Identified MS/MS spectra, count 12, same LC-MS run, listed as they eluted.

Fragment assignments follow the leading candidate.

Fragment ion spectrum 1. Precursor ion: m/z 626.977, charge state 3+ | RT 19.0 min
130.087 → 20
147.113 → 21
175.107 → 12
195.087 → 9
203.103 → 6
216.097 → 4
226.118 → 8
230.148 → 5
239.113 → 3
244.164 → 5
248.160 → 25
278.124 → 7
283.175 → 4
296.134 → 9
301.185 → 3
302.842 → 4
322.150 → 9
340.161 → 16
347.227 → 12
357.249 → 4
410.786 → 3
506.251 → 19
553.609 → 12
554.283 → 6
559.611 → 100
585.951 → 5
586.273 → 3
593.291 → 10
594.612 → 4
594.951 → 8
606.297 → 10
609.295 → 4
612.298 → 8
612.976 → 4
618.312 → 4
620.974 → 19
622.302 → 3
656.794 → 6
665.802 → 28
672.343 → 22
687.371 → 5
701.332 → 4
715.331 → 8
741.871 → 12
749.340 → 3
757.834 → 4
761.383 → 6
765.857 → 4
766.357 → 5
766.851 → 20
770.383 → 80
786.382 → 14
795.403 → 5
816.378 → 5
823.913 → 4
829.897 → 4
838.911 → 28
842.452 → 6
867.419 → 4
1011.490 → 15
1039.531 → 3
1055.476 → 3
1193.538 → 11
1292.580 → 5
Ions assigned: y1-NH3 at 130.087; y1 at 147.113; a2 at 175.107; internal HG at 195.087; b2 at 203.103; internal GSA at 216.097; y2-H2O at 230.148; internal TH at 239.113; y2 at 248.160; internal THG-H2O at 278.124; internal THG at 296.134; b3-H2O at 322.150; b3 at 340.161; y3 at 347.227; y17+++ at 559.611; y18+++ at 593.291; y12++ at 606.297; y6-H2O at 618.312; prec-H2O+++ at 620.974; b13++ at 622.302; y15++ at 741.871; y16-H2O++ at 761.383; b16++ at 766.851; y16++ at 770.383; b17++ at 816.378; y17-H2O++ at 829.897; y17++ at 838.911; y11 at 1055.476
Suggested sequence: TTHGSALRTSGSSSSDVTK (99%)
Matched intensity: 64%
Measured neutral mass: 1877.909 Da

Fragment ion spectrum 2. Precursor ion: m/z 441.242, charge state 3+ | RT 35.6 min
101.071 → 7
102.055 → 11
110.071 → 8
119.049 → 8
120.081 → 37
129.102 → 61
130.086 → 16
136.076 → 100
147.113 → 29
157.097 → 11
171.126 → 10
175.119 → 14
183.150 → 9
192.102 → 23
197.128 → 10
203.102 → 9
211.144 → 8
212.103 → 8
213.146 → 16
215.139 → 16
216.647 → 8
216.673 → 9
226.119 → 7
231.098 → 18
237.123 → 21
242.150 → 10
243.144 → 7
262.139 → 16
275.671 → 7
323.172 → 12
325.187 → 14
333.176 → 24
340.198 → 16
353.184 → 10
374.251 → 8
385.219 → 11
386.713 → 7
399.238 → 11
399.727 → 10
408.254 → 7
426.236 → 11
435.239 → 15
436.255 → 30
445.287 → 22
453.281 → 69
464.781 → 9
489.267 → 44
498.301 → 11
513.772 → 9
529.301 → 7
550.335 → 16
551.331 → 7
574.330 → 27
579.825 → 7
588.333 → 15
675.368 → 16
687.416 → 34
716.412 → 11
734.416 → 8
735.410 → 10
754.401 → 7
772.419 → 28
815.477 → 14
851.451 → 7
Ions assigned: Q immonium at 101.071; E immonium at 102.055; Y immonium at 136.076; y1 at 175.119; a2 at 237.123; y3 at 374.251; y7-H2O++ at 399.238; y7-NH3++ at 399.727; prec-H2O+++ at 435.239; y4 at 445.287; y8++ at 464.781; y9++ at 529.301; y5 at 574.330; y10++ at 579.825; y6 at 687.416; y7 at 815.477
Suggested sequence: YTELQLEAAKR (99%)
Matched intensity: 30%
Measured neutral mass: 1320.704 Da
Probably mixed in: KNPLPPSVGVADK, 3+, precursor 441.25. Ions: y1 at 147.113; b2 at 243.144; y2 at 262.139; y3 at 333.176; b3 at 340.198; b4 at 453.281; y5 at 489.267; b5 at 550.335; y6 at 588.333; y7 at 675.368; b7 at 734.416; y8 at 772.419

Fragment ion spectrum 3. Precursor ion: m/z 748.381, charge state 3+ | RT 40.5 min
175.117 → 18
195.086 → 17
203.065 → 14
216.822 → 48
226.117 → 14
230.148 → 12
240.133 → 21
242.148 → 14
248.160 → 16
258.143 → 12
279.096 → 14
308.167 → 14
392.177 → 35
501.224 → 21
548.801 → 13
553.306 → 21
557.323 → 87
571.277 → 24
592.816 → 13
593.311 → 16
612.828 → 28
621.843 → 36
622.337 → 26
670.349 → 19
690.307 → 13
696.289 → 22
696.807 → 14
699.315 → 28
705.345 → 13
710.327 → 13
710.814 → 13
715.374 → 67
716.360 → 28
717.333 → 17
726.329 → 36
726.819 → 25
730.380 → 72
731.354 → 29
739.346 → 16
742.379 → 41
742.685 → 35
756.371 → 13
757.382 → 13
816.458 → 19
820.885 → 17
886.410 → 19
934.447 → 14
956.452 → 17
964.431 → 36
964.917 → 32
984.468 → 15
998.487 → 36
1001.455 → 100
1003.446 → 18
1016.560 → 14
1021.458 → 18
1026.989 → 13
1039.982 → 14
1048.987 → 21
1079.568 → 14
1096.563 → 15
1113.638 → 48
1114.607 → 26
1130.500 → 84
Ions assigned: y2-H2O at 230.148; internal SLG-H2O at 240.133; y2 at 248.160; internal SLG at 258.143; b9++ at 501.224; y10-NH3++ at 548.801; y10++ at 557.323; b5 at 571.277; y11-H2O++ at 612.828; y11++ at 621.843; b6 at 670.349; prec-H2O+++ at 742.379; b7 at 757.382; y7 at 816.458; b15++ at 820.885; b8 at 886.410; b17++ at 934.447; b18++ at 998.487; b9 at 1001.455; y10 at 1113.638; b10 at 1130.500
Suggested sequence: LERGDVSEDEPSLGRLNQTK (99%)
Matched intensity: 41%
Measured neutral mass: 2242.121 Da

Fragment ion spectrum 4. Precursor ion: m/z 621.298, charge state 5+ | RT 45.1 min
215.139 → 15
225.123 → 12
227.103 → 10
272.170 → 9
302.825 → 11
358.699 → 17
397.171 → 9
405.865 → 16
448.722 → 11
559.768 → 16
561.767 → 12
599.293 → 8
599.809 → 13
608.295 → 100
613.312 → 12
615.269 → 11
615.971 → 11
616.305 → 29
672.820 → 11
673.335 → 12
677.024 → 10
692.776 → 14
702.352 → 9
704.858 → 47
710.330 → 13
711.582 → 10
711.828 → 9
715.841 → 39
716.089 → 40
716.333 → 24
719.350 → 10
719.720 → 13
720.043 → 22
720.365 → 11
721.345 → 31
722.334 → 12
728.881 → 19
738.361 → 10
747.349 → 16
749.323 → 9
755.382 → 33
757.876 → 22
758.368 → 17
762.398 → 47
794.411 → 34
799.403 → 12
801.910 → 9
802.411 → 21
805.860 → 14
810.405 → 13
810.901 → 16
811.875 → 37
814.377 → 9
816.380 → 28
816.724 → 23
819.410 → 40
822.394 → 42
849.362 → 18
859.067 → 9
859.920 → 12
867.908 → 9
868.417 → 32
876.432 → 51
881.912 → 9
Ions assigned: a2 at 215.139; b2-H2O at 225.123; y6++ at 358.699; b4-H2O at 397.171; y11+++ at 405.865; y10++ at 559.768; y11-H2O++ at 599.293; y11++ at 608.295; y12++ at 672.820; b13++ at 702.352; y13++ at 721.345; b14-H2O++ at 757.876; y22+++ at 816.380; b15-H2O++ at 822.394; y23+++ at 859.067
Suggested sequence: ELGDIQGHSRPVNEEPEPSEADAAGRWR (90%)
Matched intensity: 27%
Measured neutral mass: 3101.454 Da

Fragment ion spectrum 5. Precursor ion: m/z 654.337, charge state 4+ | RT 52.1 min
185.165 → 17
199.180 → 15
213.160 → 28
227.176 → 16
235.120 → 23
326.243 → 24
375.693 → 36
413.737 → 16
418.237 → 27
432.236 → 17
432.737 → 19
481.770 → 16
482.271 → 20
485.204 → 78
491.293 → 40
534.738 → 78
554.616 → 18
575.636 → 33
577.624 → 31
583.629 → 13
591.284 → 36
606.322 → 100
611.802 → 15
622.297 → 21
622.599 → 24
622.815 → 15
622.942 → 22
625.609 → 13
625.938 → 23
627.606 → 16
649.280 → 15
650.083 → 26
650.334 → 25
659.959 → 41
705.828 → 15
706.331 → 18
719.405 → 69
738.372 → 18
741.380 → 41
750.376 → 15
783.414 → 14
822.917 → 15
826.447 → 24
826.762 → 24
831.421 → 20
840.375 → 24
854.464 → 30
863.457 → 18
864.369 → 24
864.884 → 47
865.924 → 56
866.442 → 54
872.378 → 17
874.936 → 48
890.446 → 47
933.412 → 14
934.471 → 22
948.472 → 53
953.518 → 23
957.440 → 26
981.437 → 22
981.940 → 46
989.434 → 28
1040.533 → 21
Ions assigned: y4 at 491.293; b15+++ at 554.616; y15+++ at 575.636; b16+++ at 583.629; y5 at 606.322; prec-NH3++++ at 650.083; prec-NH3++++ 13C at 650.334; y6 at 719.405; b13++ at 738.372; y21+++ at 783.414; b15++ at 831.421; b16-H2O++ at 865.924; b16++ at 874.936; b8 at 890.446; b17++ at 948.472; y9 at 1040.533
Suggested sequence: HEARPLADLRDNSVSSFLDSTRK (90%)
Matched intensity: 33%
Measured neutral mass: 2613.319 Da

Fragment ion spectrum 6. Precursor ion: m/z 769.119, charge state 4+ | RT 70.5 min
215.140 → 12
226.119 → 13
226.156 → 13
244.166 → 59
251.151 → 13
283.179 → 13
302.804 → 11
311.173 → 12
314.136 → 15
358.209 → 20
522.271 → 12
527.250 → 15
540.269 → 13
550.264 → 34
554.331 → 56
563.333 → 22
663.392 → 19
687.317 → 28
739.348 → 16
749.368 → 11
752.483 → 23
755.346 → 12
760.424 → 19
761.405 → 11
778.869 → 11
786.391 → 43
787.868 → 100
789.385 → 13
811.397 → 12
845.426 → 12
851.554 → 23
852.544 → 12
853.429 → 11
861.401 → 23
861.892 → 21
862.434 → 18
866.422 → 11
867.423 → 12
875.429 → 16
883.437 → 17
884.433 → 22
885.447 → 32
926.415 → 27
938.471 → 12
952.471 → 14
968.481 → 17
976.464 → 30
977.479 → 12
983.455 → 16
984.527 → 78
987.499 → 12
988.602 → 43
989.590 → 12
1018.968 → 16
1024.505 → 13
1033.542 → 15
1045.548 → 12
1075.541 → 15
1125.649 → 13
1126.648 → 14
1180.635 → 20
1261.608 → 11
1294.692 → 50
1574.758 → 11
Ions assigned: y5+++ at 226.119; y13++ at 739.348; y14-H2O++ at 778.869; y6-H2O at 786.391; y14++ at 787.868; y15++ at 861.401; y7 at 875.429; y8 at 976.464; y17++ at 983.455; y18++ at 1018.968; y9 at 1075.541; y11 at 1261.608; y14 at 1574.758
Suggested sequence: VVVPAIEEAEADEFPTDGEVTAQEEDRK (90%)
Matched intensity: 24%
Measured neutral mass: 3072.447 Da

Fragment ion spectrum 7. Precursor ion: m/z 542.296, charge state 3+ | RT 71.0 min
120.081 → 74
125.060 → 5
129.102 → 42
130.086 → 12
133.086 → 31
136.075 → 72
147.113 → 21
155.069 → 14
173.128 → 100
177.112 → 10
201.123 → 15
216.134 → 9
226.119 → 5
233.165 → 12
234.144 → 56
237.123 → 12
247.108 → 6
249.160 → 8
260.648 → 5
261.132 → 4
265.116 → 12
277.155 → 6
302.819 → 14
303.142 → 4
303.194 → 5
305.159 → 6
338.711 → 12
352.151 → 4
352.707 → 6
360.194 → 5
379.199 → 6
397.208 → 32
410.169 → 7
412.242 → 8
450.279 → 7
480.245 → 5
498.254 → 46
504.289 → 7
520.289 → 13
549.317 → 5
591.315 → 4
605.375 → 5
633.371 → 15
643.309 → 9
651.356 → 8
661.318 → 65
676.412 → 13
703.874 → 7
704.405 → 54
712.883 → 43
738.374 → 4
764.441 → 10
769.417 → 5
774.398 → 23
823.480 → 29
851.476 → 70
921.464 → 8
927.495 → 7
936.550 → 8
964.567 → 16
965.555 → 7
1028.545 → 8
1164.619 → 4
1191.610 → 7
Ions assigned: F immonium at 120.081; y1-H2O at 129.102; y1-NH3 at 130.086; Y immonium at 136.075; y1 at 147.113; a2 at 173.128; b2 at 201.123; y2-H2O at 216.134; y2 at 234.144; internal YT-CO at 237.123; internal YT-H2O at 247.108; internal LY-CO at 249.160; b4++ at 260.648; internal YT at 265.116; internal LY at 277.155; internal TYS at 352.151; b6++ at 352.707; y3-H2O at 379.199; y3 at 397.208; y4-H2O at 480.245; y4 at 498.254; internal YRLA at 504.289; b4 at 520.289; a5 at 605.375; b5 at 633.371; y5-H2O at 643.309; y5 at 661.318; a6 at 676.412; y11-H2O++ at 703.874; b6 at 704.405; y11++ at 712.883; y12++ at 769.417; y6 at 774.398; a7 at 823.480; b7 at 851.476; y7 at 921.464; b8 at 964.567
Suggested sequence: SLYRLAFLYTYSK (99%)
Matched intensity: 81%
Measured neutral mass: 1623.866 Da

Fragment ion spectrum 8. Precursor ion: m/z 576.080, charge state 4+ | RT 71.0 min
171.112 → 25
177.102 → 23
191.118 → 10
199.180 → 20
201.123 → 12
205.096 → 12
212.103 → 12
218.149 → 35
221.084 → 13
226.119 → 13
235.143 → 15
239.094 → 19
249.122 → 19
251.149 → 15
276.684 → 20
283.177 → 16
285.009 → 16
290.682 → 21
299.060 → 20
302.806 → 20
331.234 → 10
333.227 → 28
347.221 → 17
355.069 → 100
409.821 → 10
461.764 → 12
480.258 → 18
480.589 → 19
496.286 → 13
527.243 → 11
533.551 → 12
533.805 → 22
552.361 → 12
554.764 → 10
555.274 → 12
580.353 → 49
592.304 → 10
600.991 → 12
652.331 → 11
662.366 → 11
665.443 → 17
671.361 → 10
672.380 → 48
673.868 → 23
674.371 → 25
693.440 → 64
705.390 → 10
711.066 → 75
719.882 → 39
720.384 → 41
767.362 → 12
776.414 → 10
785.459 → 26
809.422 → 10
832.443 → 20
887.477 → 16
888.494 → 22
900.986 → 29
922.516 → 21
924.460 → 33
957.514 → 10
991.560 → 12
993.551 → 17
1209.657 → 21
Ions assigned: b2 at 171.112; y2-NH3 at 201.123; y2 at 218.149; y3 at 331.234; y8++ at 461.764; y13+++ at 480.258; y13+++ 13C at 480.589; y20++++ at 533.551; y20++++ 13C at 533.805; internal PGLRGV at 580.353; y12++ at 671.361; y6 at 672.380; y20+++ at 711.066; y13++ at 719.882; y13++ 13C at 720.384; y14++ at 776.414; y7 at 785.459; y8 at 922.516; y9 at 993.551; y11-H2O at 1209.657
Suggested sequence: AVPGLRGVIPNSFAHIFGHIAK (90%)
Matched intensity: 38%
Measured neutral mass: 2300.291 Da

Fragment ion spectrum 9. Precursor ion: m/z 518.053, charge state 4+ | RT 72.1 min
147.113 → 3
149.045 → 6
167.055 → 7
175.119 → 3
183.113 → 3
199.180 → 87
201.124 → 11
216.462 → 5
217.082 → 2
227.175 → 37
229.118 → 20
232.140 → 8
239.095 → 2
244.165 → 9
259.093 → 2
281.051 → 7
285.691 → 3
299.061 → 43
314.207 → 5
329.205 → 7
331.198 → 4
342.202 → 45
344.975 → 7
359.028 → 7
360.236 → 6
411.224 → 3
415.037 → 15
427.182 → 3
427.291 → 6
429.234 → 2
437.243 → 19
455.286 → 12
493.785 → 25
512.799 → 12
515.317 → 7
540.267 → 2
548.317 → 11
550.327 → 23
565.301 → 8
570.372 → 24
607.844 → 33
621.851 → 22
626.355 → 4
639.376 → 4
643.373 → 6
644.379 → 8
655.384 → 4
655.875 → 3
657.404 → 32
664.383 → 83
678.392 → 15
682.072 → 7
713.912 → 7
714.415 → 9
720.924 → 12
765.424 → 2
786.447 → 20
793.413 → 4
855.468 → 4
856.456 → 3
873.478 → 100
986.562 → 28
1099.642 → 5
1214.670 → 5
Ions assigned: y1 at 147.113; a2 at 199.180; b2 at 227.175; y2 at 244.165; y3 at 331.198; b8+++ at 342.202; b7++ at 455.286; b8++ at 512.799; y5 at 515.317; b9++ at 548.317; b10++ at 621.851; y6-NH3 at 626.355; y6 at 643.373; b11++ at 678.392; b12++ at 713.912; y7 at 714.415
Suggested sequence: ILRRQELDAFLAQALSPK (99%)
Matched intensity: 31%
Measured neutral mass: 2068.183 Da
Probably mixed in: IILDLISESPIKGR, 3+, precursor 518.65. Ions: y1 at 175.119; y2 at 232.140; y3 at 360.236; y5 at 570.372; y6 at 657.404; y7 at 786.447; y8 at 873.478; y9 at 986.562; y10 at 1099.642; y11 at 1214.670

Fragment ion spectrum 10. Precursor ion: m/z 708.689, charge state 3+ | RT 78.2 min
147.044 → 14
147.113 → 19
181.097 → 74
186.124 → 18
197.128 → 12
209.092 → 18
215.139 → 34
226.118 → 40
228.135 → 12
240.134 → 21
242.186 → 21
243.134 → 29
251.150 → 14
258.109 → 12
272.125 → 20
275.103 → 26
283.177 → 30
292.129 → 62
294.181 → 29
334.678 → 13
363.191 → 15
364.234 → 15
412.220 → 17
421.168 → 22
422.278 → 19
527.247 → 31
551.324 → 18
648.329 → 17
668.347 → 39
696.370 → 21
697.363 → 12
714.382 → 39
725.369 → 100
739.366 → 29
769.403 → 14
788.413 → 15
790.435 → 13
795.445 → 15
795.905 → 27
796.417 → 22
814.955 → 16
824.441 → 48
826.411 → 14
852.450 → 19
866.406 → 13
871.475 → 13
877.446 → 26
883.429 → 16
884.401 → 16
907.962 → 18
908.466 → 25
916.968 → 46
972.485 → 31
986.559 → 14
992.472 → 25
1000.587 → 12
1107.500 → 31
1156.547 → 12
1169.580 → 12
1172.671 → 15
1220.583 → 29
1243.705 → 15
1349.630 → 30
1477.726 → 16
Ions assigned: y1 at 147.113; internal EI-CO at 215.139; internal LK at 242.186; internal EI at 243.134; internal QE at 258.109; b2-NH3 at 275.103; b2 at 292.129; y2 at 294.181; b3 at 421.168; y3 at 422.278; y4 at 551.324; y5-H2O at 696.370; y5-NH3 at 697.363; y5 at 714.382; y11++ at 739.366; y12++ at 795.905; y13++ at 852.450; y6 at 877.446; y14-H2O++ at 907.962; y14-NH3++ at 908.466; y14++ at 916.968; y15-NH3++ at 972.485; y7 at 992.472; y8 at 1107.500; y9 at 1220.583; y10 at 1349.630; y11 at 1477.726
Suggested sequence: YQEILKELDDYYEKFK (99%)
Matched intensity: 47%
Measured neutral mass: 2123.045 Da

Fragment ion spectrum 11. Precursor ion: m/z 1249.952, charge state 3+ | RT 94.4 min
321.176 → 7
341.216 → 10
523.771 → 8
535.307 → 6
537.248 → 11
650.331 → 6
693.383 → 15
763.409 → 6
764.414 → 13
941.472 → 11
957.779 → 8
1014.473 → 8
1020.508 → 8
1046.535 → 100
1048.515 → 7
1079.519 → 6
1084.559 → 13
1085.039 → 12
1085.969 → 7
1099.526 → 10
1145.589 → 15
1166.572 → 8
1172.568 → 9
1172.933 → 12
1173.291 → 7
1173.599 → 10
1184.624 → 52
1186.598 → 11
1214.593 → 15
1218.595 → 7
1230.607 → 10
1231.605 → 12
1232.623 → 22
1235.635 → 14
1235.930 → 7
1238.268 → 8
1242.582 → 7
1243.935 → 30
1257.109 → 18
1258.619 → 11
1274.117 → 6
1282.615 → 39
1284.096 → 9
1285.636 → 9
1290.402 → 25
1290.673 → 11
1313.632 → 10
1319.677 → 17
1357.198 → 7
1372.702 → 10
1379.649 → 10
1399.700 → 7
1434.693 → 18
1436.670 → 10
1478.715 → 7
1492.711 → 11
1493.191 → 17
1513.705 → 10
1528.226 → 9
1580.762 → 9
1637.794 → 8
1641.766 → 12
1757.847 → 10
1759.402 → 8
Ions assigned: y3 at 321.176; y5 at 535.307; y7 at 693.383; y8 at 764.414; b12 at 1184.624; prec-H2O+++ at 1243.935; y23++ at 1282.615; b24++ at 1313.632; b27++ at 1492.711; b28++ at 1528.226; b16 at 1580.762; b33++ at 1757.847
Suggested sequence: AAREALLSSAVDHGSDEARFWQDLMNIAGTTLSSK (90%)
Matched intensity: 25%
Measured neutral mass: 3746.834 Da

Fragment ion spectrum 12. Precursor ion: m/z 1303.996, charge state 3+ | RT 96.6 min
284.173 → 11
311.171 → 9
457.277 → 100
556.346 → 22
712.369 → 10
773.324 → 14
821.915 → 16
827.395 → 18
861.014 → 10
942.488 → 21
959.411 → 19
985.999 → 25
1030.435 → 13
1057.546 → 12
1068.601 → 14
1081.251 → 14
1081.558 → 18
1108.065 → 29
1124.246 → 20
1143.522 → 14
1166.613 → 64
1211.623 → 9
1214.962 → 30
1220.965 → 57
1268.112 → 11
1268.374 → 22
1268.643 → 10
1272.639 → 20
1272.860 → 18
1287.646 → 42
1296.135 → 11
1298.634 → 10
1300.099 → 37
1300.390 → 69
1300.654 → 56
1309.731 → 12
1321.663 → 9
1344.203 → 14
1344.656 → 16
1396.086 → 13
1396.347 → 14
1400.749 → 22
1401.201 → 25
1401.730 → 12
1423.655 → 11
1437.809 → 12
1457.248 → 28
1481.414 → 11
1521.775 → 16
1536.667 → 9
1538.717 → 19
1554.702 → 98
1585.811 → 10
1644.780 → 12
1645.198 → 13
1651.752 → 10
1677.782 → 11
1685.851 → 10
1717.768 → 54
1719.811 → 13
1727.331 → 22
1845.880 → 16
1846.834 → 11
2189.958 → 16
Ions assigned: y5 at 457.277; y6 at 556.346; b7 at 712.369; b8 at 827.395; y17++ at 861.014; y11 at 1068.601; y13 at 1309.731; b13 at 1423.655; b14 at 1538.717; b15 at 1651.752; b31++ at 1727.331; b19 at 2189.958
Suggested sequence: GGRIVNDDQSFYADIYMEDGLIKQIGDNLIVPGGVK (90%)
Matched intensity: 19%
Measured neutral mass: 3908.966 Da

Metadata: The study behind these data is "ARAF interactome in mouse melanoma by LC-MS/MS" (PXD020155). The biological source of the sample is Mus musculus. Experimental condition: strain: NRAS-mutated mouse melanoma cells; material: cultured melanoma cells; medium: HAM F-12 with 10% fetal bovine serum; extract: anti-ARAF immunoprecipitation, on-bead tryptic digest. The protease used was trypsin. These are HCD spectra acquired on Q Exactive HF-X.